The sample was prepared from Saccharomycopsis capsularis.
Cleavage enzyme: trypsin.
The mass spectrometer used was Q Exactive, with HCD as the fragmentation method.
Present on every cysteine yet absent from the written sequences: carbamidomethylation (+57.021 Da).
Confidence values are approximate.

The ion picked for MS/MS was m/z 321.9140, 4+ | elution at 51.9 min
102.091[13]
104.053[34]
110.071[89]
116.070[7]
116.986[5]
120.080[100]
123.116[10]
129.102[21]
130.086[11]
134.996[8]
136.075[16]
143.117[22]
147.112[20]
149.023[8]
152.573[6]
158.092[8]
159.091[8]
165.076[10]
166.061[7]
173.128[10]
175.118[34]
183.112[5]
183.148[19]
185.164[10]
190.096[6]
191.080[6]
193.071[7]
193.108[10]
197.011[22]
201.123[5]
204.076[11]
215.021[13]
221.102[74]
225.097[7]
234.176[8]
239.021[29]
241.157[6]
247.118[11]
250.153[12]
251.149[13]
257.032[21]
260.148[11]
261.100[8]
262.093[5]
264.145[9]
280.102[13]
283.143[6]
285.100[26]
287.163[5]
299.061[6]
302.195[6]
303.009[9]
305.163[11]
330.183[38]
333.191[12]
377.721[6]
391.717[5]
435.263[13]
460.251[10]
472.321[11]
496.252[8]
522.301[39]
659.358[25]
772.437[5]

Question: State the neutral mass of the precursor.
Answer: 1283.627 Da [(m/z − 1.00728) × 4].

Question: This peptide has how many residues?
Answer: 10 residues in total.

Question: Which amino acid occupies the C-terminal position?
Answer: R, that is, arginine.

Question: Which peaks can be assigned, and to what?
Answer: 175.12 (y_1); 522.30 (y_4); 659.36 (y_5); 330.18 (y_5++); 772.44 (y_6); 285.10 (b_2); 158.09 (y_1-NH3); 305.16 (y_2-NH3); 377.72 (y_6-H2O++); 221.10 (b_2-CH4SO); 173.13 (int(SI-CO)); 183.11 (int(SI-H2O)); 201.12 (int(SI)); 225.10 (int(HS)); 251.15 (int(LH)); 104.05 (immonium M); 110.07 (immonium H); 120.08 (immonium F)

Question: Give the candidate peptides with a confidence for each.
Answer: M[+15.9949]HMPLHSIFR, probability 90% / MHM[+15.9949]PLHSIFR, probability 5%
The peaks do not settle the modification site.

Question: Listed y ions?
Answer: y1, y4, y5 and y6.

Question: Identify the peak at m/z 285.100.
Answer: m/z 285.100: b_2, the first 2 residues (MH), charge 1+.

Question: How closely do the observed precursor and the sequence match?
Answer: Since the calculated m/z is 321.9140, the error works out to +0.1 ppm.